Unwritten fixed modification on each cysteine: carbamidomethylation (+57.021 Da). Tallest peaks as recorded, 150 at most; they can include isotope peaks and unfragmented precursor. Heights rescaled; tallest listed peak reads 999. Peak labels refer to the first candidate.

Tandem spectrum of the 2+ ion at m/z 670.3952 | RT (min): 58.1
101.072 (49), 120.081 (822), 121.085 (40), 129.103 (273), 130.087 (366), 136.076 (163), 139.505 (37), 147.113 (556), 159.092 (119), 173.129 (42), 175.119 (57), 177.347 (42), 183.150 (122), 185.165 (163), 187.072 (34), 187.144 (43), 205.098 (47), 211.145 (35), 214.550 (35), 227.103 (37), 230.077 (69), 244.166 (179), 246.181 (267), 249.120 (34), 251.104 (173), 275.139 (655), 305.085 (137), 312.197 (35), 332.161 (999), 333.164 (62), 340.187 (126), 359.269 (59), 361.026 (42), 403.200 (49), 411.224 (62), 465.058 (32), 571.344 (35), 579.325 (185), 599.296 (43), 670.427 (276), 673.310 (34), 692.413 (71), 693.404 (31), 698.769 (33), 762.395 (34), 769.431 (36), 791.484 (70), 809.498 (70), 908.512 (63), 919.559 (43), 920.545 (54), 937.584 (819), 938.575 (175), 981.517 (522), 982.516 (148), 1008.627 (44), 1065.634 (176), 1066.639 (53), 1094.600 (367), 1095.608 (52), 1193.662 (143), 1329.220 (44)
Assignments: 120.081 [imm. F] | 121.085 [imm. F 13C] | 129.103 [y1-18] | 130.087 [y1-17] | 147.113 [y1] | 183.150 [internal PI-28] | 205.098 [internal FG] | 211.145 [internal PI] | 246.181 [y2] | 275.139 [b2] | 332.161 [b3] | 333.164 [b3 13C] | 359.269 [y3] | 403.200 [b4] | 571.344 [y5] | 579.325 [internal PIRPD] | 692.413 [internal PIRPDI] | 769.431 [b7] | 920.545 [y8-17] | 937.584 [y8] | 981.517 [b9] | 982.516 [b9 13C] | 1008.627 [y9] | 1065.634 [y10] | 1066.639 [y10 13C] | 1094.600 [b10] | 1095.608 [b10 13C] | 1193.662 [b11]
Best hit: (+27.99)-VFGAPIRPDIVK
Estimated probability: 85%
Lower-ranked matches: other (confidence 15%)
Chemical formula: C63H102N16O16
Theoretical neutral mass: 1338.7660 Da
Mass error: +7.4 ppm
Intensity explained: 73%
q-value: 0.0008
Organism: Sordaria macrospora
Measured neutral mass: 1338.776 Da
Order not fixed by the main ion series: V1-F2, P5-R7, P8-D9

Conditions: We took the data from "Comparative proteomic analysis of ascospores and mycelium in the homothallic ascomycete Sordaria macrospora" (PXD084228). Sample origin: Sordaria macrospora. The sample: genotype: wild type; medium: SWG medium. Digestion of the proteins employed trypsin. Precursors were fragmented using HCD; instrument: Q Exactive HF.